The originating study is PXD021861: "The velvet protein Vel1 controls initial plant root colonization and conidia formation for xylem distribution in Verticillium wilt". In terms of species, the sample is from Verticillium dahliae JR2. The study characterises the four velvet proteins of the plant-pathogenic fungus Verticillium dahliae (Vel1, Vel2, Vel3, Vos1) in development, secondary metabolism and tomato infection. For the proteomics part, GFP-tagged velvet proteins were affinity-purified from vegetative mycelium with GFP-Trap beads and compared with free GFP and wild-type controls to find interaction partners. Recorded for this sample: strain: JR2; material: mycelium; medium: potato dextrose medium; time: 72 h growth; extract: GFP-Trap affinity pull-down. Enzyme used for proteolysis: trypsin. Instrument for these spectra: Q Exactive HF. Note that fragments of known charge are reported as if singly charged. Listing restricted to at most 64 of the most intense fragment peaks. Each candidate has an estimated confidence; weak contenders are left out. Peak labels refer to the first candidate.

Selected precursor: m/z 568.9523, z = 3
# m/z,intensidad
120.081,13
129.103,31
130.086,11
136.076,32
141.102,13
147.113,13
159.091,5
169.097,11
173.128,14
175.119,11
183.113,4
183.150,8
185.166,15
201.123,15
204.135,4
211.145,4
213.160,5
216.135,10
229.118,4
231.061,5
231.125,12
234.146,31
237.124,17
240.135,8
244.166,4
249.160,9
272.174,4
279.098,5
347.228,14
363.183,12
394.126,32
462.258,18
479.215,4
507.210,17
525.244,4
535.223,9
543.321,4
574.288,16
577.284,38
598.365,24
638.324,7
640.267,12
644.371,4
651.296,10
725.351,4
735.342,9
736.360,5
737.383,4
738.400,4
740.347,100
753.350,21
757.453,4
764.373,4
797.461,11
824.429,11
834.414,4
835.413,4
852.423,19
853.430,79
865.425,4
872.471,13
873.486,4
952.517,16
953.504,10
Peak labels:
147.113 → y1 +K
234.146 → y2 +S
347.228 → y3 +L
462.258 → y4 +D
577.284 → y5 +D
740.347 → y6 +Y
853.430 → y7 +I
231.061 → b2 +DN(deam)
640.267 → b6
753.350 → b7 +L
852.423 → b8 +V
736.360 → b13^2+
129.103 → y1-H2O
130.086 → y1-NH3
216.135 → y2-H2O
835.413 → y7-H2O
535.223 → b5-H2O
735.342 → b7-H2O
834.414 → b8-H2O
824.429 → a8
173.128 → int(SL-CO)
183.113 → int(SL-H2O)
185.166 → int(LV-CO)
201.123 → int(SL)
213.160 → int(LV)
229.118 → int(DL)
279.098 → int(YD)
394.126 → int(YDD)
507.210 → int(IYDD)
136.076 → immonium Y
Top candidate: DN(deam)GKHSLVIYDDLSK (confidence 95%)
Theoretical neutral mass: 1703.8366 Da
Precursor mass error: -0.9 ppm
Matched intensity: 67%
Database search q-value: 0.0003
Observed mass: 1703.835 Da
Residues whose order the peaks leave open: D1-N2, G3-S6